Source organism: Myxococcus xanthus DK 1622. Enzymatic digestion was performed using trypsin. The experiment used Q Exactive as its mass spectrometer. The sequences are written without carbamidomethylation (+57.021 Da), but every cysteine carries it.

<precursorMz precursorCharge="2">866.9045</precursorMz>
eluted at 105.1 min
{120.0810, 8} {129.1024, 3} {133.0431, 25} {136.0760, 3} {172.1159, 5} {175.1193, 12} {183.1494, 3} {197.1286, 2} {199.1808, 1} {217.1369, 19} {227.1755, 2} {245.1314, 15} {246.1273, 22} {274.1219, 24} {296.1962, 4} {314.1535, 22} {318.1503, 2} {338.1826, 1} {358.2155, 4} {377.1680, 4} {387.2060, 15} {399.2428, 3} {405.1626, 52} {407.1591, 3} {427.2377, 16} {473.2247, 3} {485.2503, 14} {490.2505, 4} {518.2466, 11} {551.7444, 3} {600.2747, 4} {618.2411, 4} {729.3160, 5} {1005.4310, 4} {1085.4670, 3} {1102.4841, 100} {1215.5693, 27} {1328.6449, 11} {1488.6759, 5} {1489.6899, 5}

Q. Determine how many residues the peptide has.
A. It contains 13 residues.

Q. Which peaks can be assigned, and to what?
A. y1 (175.12), y2 (338.18), y3 (485.25), y4 (600.27), y5 (729.32), y7 (1005.43), y8 (1102.48), y8²⁺ (551.74), y9 (1215.57), y10 (1328.64), y11 (1488.68), b2 (245.13), b3 (405.16), b4 (518.25), y8-NH3 (1085.47), a2 (217.14), a3 (377.17), a4 (490.25), int IL-CO (199.18), int IL (227.18), int LC-CO (246.13), int LC (274.12), int LPF (358.22), int LCI (387.21), int PFEED (618.24), Imm-F (120.08), Imm-C(cam) (133.04), Imm-Y (136.08), y11+i (1489.69)

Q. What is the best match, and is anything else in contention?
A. MLCILPFEEDFYR
Chance of being right: 99%
Not ruled out: none found